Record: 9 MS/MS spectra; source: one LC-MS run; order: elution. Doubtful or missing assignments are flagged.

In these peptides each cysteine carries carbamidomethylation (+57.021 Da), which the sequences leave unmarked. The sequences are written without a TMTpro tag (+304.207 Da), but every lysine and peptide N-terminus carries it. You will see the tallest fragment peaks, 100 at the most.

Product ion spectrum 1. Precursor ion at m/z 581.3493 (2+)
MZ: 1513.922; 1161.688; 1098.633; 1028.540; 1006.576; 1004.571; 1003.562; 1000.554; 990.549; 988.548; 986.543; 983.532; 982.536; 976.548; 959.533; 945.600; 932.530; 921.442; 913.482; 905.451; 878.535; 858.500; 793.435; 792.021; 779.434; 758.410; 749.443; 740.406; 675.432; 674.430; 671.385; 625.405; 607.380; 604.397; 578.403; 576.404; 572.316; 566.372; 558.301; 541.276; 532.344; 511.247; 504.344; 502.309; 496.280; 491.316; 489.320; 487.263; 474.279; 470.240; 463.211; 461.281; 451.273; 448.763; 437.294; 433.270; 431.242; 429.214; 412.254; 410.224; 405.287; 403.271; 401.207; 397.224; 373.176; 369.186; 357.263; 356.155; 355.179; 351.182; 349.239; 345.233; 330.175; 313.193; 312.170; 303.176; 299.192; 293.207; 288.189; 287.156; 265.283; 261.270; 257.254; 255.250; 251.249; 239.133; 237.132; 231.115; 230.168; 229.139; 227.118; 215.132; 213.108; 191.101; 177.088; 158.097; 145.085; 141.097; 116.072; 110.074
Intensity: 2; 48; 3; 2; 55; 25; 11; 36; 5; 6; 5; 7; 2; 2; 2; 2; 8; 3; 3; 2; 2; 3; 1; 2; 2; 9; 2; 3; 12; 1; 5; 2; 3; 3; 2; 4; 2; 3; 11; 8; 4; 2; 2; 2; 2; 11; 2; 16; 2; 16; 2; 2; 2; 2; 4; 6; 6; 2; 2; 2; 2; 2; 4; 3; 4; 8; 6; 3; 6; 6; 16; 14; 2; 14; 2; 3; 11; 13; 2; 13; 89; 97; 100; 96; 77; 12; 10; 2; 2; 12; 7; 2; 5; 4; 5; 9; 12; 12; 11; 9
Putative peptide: VSIAPSQR, probable
Monoisotopic mass: 1160.6838 Da | Mass error: +0.2 ppm | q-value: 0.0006 | Order not fixed by the main ion series: P5-S6, Q7-R8
Peaks accounted for: y2 at 303.176 | y3-17 at 373.176 | y4-17 at 470.240 | y4 at 487.263 | b2 at 491.316 | y5-17 at 541.276 | y5 at 558.301 | a3 at 576.404 | b3 at 604.397 | y6 at 671.385 | b4 at 675.432 | y7-18 at 740.406 | y7 at 758.410 | parent at 1161.688

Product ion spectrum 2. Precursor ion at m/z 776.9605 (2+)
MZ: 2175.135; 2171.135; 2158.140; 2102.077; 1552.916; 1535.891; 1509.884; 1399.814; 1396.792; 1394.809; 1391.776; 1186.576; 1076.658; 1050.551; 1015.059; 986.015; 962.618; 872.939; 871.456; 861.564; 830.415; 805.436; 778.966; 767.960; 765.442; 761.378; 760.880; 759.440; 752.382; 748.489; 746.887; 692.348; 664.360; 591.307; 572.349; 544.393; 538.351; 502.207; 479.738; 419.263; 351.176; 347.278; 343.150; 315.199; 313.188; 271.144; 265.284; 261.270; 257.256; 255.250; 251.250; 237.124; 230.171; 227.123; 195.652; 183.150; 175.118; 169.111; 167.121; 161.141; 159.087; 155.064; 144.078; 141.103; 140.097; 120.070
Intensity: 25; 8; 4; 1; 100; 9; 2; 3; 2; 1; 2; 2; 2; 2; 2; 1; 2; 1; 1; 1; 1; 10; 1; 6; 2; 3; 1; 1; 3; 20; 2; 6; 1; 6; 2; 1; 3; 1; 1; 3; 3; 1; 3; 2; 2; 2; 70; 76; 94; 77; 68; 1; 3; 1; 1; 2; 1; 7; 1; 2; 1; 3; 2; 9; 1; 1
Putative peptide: NGDTLPLSK, probable
Monoisotopic mass: 1551.9118 Da | Mass error: -3.4 ppm | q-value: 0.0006 | Source protein: U3 small nucleolar RNA-associated protein 4 homolog (Utp4, A0A9J7FJ82) | Taxon: Cricetulus griseus | Order not fixed by the main ion series: G2-D3, P6-L7, S8-K9
Peaks accounted for: b1 at 419.263 | y2 at 538.351 | b3 at 591.307 | a4 at 664.360 | b4 at 692.348 | y4 at 748.489 | parent-18(2+) at 767.960 | b5 at 805.436 | y5 at 861.564 | y6 at 962.618 | parent at 1552.916

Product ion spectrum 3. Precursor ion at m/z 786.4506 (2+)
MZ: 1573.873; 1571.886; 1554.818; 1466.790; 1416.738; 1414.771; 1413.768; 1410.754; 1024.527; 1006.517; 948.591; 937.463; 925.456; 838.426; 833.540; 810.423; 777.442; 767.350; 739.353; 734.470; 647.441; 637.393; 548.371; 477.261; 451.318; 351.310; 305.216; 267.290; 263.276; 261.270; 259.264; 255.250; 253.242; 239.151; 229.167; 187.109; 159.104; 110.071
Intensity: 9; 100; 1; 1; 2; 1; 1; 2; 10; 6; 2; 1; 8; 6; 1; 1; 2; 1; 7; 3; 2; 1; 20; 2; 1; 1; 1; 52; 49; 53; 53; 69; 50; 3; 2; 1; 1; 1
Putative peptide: GDFDVSVPK, probable
Monoisotopic mass: 1570.8852 Da | Mass error: +0.9 ppm | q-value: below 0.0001 | Order not fixed by the main ion series: G1-D2, F3-D4
Peaks accounted for: tag ion at 305.216 | y1 at 451.318 | b2 at 477.261 | y2 at 548.371 | y3 at 647.441 | y4 at 734.470 | b4 at 739.353 | parent-18(2+) at 777.442 | y5 at 833.540 | b5 at 838.426 | b6 at 925.456 | b7-18 at 1006.517 | b7 at 1024.527 | parent at 1571.886

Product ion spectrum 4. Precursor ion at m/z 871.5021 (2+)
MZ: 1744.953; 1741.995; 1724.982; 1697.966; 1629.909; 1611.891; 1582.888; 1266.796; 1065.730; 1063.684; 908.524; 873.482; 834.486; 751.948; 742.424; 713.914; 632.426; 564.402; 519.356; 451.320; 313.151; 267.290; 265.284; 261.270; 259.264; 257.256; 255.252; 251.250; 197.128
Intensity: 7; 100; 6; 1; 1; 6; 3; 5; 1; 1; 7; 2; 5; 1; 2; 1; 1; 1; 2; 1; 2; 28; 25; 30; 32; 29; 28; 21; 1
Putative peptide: TLISDPCSIK, probable
Monoisotopic mass: 1740.9941 Da | Mass error: -2.6 ppm | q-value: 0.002 | Order not fixed by the main ion series: T1-L2, S4-D5, P6-S8
Peaks accounted for: y1 at 451.320 | b2 at 519.356 | y2 at 564.402 | b3 at 632.426 | b5 at 834.486 | y5 at 908.524 | parent at 1741.995

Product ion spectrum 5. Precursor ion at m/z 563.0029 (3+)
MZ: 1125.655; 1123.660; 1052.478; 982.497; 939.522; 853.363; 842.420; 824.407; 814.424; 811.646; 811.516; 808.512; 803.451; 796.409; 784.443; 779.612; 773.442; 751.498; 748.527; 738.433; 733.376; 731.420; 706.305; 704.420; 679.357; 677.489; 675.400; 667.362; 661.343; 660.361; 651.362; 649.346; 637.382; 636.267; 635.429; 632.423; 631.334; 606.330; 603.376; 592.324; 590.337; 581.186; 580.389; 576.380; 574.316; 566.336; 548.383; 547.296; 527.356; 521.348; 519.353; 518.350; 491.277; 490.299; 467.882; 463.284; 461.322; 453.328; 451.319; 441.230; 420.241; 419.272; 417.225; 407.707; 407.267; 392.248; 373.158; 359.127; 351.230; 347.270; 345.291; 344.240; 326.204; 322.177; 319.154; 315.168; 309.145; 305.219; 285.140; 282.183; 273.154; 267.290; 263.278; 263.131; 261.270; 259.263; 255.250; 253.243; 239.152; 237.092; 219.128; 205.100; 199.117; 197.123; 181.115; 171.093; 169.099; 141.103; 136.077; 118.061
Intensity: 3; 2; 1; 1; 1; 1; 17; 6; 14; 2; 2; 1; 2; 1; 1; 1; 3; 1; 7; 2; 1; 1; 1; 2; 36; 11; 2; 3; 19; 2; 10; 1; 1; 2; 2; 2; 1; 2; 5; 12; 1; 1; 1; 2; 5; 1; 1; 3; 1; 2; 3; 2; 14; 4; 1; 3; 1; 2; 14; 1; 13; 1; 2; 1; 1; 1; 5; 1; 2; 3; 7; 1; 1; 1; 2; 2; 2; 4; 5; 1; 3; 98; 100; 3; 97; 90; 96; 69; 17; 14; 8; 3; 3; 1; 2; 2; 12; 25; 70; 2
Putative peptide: DATSYPALIK, secure
Monoisotopic mass: 1685.9849 Da | Mass error: +1.2 ppm | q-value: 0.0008 | Order not fixed by the main ion series: none
Peaks accounted for: imm Y at 136.077 | int PAL at 282.183 | a1 at 392.248 | b1 at 420.241 | y1 at 451.319 | a2 at 463.284 | b2 at 491.277 | b3-18 at 574.316 | b3 at 592.324 | a4 at 651.362 | b4-18 at 661.343 | y3 at 677.489 | b4 at 679.357 | y4 at 748.527 | a5 at 814.424 | b5-18 at 824.407 | b5 at 842.420

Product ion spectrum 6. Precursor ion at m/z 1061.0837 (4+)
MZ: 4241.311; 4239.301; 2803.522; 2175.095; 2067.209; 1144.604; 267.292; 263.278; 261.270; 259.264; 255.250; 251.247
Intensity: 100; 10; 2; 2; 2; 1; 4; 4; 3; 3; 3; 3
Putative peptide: ETSGRPPDPTGAPLPGPAGDPVKPTSLEAPSAPLLSR, uncertain
Peaks accounted for: b8 at 1144.604 | y17 at 2067.209 | b20 at 2175.095 | b23 at 2803.522 | parent at 4241.311

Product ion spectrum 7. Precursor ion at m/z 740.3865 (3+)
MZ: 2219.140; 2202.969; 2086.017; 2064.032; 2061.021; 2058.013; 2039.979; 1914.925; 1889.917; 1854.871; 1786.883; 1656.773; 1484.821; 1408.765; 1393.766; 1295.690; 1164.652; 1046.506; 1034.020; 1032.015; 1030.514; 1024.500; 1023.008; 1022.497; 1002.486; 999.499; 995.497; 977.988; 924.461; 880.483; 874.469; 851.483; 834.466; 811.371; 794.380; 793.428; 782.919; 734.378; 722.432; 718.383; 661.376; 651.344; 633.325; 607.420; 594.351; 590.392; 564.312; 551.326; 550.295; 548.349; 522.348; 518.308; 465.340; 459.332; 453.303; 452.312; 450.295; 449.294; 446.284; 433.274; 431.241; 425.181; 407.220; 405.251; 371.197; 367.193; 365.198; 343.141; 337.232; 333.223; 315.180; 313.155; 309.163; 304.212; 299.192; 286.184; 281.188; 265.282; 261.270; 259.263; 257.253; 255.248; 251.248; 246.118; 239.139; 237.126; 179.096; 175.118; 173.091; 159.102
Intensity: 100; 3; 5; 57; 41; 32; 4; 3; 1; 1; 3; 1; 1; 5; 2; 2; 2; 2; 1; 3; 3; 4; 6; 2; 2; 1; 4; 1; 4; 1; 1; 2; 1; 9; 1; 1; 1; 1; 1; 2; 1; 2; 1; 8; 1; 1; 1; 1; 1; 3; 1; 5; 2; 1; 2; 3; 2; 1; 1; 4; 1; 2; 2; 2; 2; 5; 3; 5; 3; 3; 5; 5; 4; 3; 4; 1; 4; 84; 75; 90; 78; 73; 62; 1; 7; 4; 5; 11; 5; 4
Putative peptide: QMSCLMEALEDKR, probable
Monoisotopic mass: 2218.1405 Da | Mass error: -1.3 ppm | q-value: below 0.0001 | Order not fixed by the main ion series: A8-L9, E10-D11
Peaks accounted for: y1 at 175.118 | y2(2+) at 304.212 | b1 at 433.274 | y6(2+) at 518.308 | b2 at 564.312 | y2-17 at 590.392 | y2 at 607.420 | b3-18 at 633.325 | b3 at 651.344 | parent-18(3+) at 734.378 | b4 at 811.371 | y4-17 at 834.466 | y4 at 851.483 | b5 at 924.461 | b12(2+) at 1023.008 | y7 at 1164.652 | y8 at 1295.690 | y9 at 1408.765 | y12 at 1786.883 | parent at 2219.140

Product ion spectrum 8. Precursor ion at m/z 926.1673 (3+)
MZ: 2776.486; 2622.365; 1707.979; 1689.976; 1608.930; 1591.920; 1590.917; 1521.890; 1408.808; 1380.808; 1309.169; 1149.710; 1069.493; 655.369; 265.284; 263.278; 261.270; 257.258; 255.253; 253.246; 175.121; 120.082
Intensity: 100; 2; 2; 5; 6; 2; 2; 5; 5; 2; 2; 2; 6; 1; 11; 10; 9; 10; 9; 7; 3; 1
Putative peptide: KPVTDCVISVPSFFTDAER, probable
Monoisotopic mass: 2775.4762 Da | Mass error: +1.4 ppm | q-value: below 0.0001 | Order not fixed by the main ion series: K1-D5, P11-E18
Peaks accounted for: imm F at 120.082 | y1 at 175.121 | b6(2+) at 655.369 | y9 at 1069.493 | b5 at 1149.710 | a7 at 1380.808 | b7 at 1408.808 | b8 at 1521.890 | b9-18 at 1590.917 | b9-17 at 1591.920 | b9 at 1608.930 | b10-18 at 1689.976 | b10 at 1707.979 | parent at 2776.486

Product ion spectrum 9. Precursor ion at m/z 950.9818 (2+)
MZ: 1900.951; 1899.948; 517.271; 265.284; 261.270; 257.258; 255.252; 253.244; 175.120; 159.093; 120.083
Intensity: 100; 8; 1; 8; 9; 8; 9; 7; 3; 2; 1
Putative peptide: TGSLCWFLDEAAAR, uncertain
Peaks accounted for: imm F at 120.083 | imm W at 159.093 | y1 at 175.120 | y5 at 517.271 | parent at 1900.951

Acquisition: The biological material was derived from Cricetulus griseus. The study examines how S-sulfocysteine, a cysteine derivative used in feeds, is taken up and metabolized by antibody-producing CHO-K1 GS cells during a fed-batch process. Cells fed cysteine or S-sulfocysteine were sampled over culture days for metabolomics and TMT-based proteomics. These runs are high-pH fractions of one TMT-multiplexed day-10 proteome sample. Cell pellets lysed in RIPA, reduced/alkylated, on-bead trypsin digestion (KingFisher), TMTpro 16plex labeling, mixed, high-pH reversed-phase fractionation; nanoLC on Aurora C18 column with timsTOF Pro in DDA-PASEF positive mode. Sample conditions: run type: fraction series; strain: CHO-K1 GS; material: cells; extract: tryptic peptides, high pH reversed-phase fraction; fraction: fraction 3. enzyme=trypsin. Instrument used: timsTOF Pro.